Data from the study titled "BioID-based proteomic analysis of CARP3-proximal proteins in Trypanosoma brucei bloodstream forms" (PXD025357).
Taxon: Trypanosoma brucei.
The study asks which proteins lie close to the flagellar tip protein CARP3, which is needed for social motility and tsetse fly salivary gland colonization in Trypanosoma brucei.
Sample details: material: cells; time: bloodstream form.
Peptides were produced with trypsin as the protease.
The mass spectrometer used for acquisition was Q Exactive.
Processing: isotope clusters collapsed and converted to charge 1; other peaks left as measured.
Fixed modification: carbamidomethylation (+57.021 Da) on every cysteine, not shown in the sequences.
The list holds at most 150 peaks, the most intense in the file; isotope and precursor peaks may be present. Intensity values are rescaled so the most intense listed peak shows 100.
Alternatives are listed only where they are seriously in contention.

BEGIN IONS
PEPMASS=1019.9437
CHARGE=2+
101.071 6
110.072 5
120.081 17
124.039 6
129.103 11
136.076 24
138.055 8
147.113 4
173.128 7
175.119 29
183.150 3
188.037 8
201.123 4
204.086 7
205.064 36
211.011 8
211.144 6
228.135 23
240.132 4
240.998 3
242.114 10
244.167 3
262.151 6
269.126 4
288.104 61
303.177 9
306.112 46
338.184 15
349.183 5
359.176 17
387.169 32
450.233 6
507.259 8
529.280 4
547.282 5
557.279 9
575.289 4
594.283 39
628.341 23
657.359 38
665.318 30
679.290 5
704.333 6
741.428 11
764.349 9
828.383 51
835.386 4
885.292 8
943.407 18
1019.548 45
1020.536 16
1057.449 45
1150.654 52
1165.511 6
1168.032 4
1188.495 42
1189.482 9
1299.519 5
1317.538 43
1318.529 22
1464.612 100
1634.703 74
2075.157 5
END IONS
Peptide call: GM[Oxidation]TVGLFEMNDYASGTSSR (prob. 99%)
Mods: oxidation on M2; Molecular formula: C84H131N23O32S2; Theoretical neutral mass: 2037.8772 Da; Bond coverage: 16 of 18; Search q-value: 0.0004; Protein: Glycerol-3-phosphate dehydrogenase (Tb11.02.5280, Q384S7); Protein positions: 89-107; Taxon: Trypanosoma brucei; Observed mass: 2037.873 Da; Residues the ladder does not order: G1-M2, G5-L6
Matched peaks: F immonium at 120.081 | Y immonium at 136.076 | internal TV-CO at 173.128 | y(1) at 175.119 | internal TV at 201.123 | b(2) at 205.064 | b(3)-CH4SO at 242.114 | y(2) at 262.151 | b(3)-H2O at 288.104 | b(3) at 306.112 | y(3) at 349.183 | b(4)-H2O at 387.169 | y(4) at 450.233 | y(5) at 507.259 | b(6)-H2O at 557.279 | b(6) at 575.289 | y(6) at 594.283 | y(7) at 665.318 | y(8) at 828.383 | y(9) at 943.407 | y(10) at 1057.449 | y(11) at 1188.495 | y(12)-H2O at 1299.519 | y(12) at 1317.538 | y(13) at 1464.612 | y(15) at 1634.703